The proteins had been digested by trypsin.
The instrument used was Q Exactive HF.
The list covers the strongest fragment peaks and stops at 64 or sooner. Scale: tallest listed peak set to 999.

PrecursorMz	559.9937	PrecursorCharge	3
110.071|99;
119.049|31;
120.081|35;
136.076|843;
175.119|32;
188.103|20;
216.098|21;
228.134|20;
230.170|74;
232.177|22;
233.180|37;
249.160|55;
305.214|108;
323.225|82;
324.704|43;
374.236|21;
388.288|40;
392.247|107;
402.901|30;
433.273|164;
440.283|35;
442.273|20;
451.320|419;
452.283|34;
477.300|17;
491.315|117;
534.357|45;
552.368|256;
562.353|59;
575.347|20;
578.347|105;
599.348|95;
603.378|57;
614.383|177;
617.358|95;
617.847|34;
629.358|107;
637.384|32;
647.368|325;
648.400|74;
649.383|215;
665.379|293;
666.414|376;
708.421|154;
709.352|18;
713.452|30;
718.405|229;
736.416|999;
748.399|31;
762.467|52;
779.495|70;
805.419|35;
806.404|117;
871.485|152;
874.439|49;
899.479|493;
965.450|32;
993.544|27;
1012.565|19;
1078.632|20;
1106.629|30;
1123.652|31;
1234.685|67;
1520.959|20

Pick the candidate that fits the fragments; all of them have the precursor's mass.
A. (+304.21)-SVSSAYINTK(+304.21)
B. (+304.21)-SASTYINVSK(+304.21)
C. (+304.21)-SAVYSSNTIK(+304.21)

Candidate A. b and y ions matched in the spectrum: 11 for A, 2 for B and 5 for C.

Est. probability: 0.99
Identified fragments:
mz,ion
736.416,b5+
136.076,immonium Y
899.479,b6+
451.320,y1+
666.414,y3+
647.368,b4-H2O+
665.379,b4+
552.368,y2+
718.405,b5-H2O+
649.383,y3-NH3+
708.421,a5+
871.485,a6+
491.315,b2+
305.214,cleaved tag
392.247,b1+
578.347,b3+
648.400,y3-H2O+
779.495,y4+
762.467,y4-NH3+
534.357,y2-H2O+
324.704,y3-H2O++
637.384,a4+
216.098,int(NT)
188.103,int(NT-CO)
228.134,int(IN)
1012.565,b7+